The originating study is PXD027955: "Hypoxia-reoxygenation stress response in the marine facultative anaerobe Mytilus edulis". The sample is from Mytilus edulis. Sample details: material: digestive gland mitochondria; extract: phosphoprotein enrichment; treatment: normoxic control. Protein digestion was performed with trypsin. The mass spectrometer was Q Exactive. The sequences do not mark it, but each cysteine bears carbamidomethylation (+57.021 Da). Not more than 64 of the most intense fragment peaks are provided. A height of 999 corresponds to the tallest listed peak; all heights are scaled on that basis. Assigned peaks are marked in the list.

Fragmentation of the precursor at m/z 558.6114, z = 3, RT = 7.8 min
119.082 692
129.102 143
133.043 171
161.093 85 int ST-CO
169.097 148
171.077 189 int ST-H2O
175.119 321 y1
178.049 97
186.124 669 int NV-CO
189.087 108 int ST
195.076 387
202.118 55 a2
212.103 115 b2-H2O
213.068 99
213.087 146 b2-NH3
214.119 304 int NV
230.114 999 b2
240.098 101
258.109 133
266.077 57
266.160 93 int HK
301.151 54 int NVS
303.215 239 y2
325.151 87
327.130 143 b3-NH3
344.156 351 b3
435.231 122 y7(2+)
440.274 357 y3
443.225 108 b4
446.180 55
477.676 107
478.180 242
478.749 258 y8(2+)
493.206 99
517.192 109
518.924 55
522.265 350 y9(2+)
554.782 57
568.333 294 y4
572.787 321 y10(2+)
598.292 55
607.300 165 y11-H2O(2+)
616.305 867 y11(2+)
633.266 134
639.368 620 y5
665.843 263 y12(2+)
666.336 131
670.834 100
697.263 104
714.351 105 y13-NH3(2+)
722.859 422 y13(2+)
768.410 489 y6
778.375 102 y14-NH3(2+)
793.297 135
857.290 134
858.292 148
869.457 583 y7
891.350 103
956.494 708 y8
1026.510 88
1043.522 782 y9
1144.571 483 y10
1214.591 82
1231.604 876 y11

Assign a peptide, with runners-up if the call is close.
TQNVSTSSTEAQHKR
Match confidence: 0.99

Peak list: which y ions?
y1, y2, y3, y4, y5, y6, y7, y8, y9, y10, y11, y12 and y13.

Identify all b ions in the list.
b2, b3 and b4.

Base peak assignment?
m/z 230.114 is due to b2, that is, the first 2 residues (TQ), charge 1+.